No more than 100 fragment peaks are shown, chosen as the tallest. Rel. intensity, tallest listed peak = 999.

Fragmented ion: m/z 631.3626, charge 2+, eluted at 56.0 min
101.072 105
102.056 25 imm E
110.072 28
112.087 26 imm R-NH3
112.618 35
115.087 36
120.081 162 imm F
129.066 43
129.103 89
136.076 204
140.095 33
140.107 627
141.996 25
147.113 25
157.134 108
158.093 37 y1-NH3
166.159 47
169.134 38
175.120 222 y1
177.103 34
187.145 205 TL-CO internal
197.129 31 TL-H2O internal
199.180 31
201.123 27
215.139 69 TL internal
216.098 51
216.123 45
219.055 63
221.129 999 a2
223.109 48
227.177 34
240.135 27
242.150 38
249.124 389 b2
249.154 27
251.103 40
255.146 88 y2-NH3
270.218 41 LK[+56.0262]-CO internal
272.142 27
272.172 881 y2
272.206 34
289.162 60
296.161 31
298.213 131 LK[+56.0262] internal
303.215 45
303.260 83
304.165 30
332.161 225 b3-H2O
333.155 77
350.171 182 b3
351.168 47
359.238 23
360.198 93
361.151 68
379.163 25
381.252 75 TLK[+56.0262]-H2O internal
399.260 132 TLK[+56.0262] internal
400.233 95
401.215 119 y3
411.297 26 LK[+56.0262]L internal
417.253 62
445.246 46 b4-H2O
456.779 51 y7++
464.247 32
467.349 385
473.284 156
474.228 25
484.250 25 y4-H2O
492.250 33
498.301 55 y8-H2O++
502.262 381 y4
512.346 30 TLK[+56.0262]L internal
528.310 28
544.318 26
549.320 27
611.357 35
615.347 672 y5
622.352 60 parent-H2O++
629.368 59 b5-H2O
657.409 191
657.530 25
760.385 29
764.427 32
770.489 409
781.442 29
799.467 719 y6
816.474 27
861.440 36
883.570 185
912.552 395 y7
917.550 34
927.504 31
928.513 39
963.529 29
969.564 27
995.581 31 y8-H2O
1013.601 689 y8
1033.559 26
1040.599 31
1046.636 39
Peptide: TFTLK[+56.0262]LTEPR - very likely, 90%
Mods: propionylation on K5 | Mass error: +2.3 ppm | Explained intensity: 61% | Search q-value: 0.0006 | Organism: Homo sapiens | Neutral mass: 1260.711 Da | Order taken from the database: T1-F2

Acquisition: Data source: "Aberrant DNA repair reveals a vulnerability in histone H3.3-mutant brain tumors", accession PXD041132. Sample from Homo sapiens. The study asks how pediatric glioma histone H3.3 mutations (K27M, G34R, G34V) affect histone modifications alongside aberrant DNA repair. U2OS cells expressing SNAP-tagged wild-type or mutant H3.3 were extracted, and histone bands were profiled for post-translational modifications by label-free LC-MS/MS, with solvent blanks included. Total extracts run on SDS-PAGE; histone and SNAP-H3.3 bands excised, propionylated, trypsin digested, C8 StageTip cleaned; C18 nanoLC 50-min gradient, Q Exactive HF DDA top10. Sample details: strain: U2OS; material: cells (histone gel bands from total extract). The proteins had been digested by trypsin. Tandem mass spectra were obtained on Q Exactive HF by means of HCD fragmentation.